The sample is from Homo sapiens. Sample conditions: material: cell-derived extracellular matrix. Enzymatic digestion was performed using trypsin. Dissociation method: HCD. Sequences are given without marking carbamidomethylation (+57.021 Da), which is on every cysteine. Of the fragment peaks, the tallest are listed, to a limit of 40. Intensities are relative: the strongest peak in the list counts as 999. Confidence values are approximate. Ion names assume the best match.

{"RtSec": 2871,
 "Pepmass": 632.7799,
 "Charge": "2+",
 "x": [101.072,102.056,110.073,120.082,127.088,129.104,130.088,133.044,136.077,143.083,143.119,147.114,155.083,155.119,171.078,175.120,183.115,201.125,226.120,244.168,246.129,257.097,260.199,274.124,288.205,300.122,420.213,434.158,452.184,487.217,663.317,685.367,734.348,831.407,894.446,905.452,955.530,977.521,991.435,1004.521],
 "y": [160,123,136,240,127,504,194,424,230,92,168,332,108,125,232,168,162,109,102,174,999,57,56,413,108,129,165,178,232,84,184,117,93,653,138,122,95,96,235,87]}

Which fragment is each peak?
129.10 y1-H2O+
130.09 y1-NH3+
133.04 a1+
147.11 y1+
226.12 internal-PAG
246.13 a2+
274.12 b2+
420.21 y4+
434.16 b3+
487.22 y9-H2O++
663.32 y6+
734.35 y7+
831.41 y8+
991.44 y9+

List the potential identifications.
{"CLCPAGWTGDK": 0.99}

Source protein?
Multiple epidermal growth factor-like domains protein 6 (MEGF6, O75095), residues 1104 to 1114.